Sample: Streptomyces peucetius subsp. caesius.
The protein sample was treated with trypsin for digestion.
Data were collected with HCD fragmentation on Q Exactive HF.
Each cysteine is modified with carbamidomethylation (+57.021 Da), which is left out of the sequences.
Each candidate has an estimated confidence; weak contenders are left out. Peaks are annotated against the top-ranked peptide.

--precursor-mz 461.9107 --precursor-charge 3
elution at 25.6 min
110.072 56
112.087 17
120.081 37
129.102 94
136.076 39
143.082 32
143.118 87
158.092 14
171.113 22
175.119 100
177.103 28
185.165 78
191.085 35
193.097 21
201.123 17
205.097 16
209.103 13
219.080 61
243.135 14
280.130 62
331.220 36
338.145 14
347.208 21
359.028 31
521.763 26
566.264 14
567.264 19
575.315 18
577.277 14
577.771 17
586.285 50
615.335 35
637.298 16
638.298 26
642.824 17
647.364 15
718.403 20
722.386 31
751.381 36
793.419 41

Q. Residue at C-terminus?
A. It is arginine (R).

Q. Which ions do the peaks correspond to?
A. y1 +R (175.12); y2 +R (331.22); y8++ (521.76); y9++ +E (586.29); y10++ +I (642.82); y1-NH3 (158.09); y9-H2O++ (577.28); y9-NH3++ (577.77); a2 (185.17); internal EAH (338.15); imm. H (110.07); imm. R-NH3 (112.09)

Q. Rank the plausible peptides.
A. {"VIEAHWTTDRR": "99%"}

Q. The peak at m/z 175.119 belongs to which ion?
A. m/z 175.119 corresponds to y1, i.e. the last residue (R), charge 1+.

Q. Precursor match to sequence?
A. By calculation the m/z is 461.9091, which means an error of +3.4 ppm.

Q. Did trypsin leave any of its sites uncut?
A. The missed-cleavage count is 1, with no cut after R10.